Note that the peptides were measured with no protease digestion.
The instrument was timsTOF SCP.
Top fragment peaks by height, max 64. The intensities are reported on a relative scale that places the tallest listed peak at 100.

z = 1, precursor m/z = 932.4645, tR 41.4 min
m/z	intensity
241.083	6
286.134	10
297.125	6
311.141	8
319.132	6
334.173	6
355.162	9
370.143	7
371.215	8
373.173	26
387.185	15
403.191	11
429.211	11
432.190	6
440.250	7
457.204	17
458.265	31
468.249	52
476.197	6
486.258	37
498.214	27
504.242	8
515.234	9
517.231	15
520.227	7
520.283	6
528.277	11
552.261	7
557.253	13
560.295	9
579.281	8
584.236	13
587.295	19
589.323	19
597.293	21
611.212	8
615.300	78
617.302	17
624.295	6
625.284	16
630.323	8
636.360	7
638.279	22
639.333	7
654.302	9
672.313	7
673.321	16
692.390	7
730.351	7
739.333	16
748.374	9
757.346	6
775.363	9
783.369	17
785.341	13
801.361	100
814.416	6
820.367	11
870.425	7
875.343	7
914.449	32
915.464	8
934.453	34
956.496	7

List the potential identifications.
SPTSLEGEL - near certain, 99%

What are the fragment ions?
355.162 = b4-H2O; 373.173 = b4; 387.185 = int SLEG; 458.265 = a5; 468.249 = b5-H2O; 486.258 = b5; 560.295 = y5; 597.293 = b6-H2O; 615.300 = b6; 654.302 = b7-H2O; 672.313 = b7; 748.374 = y7; 801.361 = b8; 914.449 = parent-H2O; 915.464 = parent-H2O 13C

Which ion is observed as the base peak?
You are looking at b8 at m/z 801.361, which corresponds to the first 8 residues (SPTSLEGE), charge 1+.

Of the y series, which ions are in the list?
y5 and y7.

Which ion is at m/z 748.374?
m/z: 748.374 | Ion: y7 | Description: the last 7 residues (TSLEGEL), charge 1+